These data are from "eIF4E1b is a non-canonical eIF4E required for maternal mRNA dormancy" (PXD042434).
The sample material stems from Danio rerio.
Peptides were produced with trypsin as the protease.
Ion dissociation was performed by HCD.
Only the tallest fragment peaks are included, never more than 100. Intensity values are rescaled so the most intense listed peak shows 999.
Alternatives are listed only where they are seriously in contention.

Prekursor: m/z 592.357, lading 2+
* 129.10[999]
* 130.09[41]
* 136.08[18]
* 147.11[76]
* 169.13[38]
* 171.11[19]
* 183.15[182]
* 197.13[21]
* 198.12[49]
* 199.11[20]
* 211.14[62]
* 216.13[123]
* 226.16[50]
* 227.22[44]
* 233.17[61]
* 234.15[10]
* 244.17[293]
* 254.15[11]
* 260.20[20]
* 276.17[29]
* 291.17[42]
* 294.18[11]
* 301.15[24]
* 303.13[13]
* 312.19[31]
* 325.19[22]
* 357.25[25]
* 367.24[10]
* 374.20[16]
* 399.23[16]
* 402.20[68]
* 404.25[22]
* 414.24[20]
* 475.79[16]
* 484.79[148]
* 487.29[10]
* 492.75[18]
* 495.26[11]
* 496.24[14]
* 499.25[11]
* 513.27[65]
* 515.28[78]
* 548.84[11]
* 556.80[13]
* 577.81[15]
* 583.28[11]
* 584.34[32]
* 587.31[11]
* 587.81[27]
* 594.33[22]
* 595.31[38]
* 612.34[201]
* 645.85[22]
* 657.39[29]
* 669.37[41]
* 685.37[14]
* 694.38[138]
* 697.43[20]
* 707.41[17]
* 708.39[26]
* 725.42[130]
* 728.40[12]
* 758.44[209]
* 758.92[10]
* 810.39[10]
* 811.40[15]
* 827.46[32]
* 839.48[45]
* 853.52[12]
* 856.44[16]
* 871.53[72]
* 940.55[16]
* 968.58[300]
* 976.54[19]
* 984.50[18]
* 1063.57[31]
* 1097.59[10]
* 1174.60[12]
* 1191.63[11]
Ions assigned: 147.11 = y1 +K; 244.17 = y2 +P; 357.25 = y3 +I; 657.39 = y6 +SNV; 758.44 = y7 +T; 871.53 = y8 +I; 968.58 = y9 +P; 484.79 = y9++; 548.84 = y10++ +K; 216.13 = b2 +SK; 728.40 = b7; 827.46 = b8 +V; 414.24 = b8++; 940.55 = b9 +I; 129.10 = y1-H2O; 130.09 = y1-NH3; 226.16 = y2-H2O; 853.52 = y8-H2O; 475.79 = y9-H2O++; 198.12 = b2-H2O; 199.11 = b2-NH3; 294.18 = int PIT-H2O; 301.15 = int SNV; 303.13 = int TSN; 312.19 = int PIT; 399.23 = int PITS; 402.20 = int TSNV; 513.27 = int PITSN; 612.34 = int PITSNV
Proposed peptide: SKPITSNVIPK (prob. 0.99)
Chemical formula: C53H94N14O16; Monoisotopic mass: 1182.6972 Da; Share of listed intensity explained: 66%; Bonds covered: 9 of 10; Neutral mass: 1182.699 Da; Order not fixed by the main ion series: S6-N7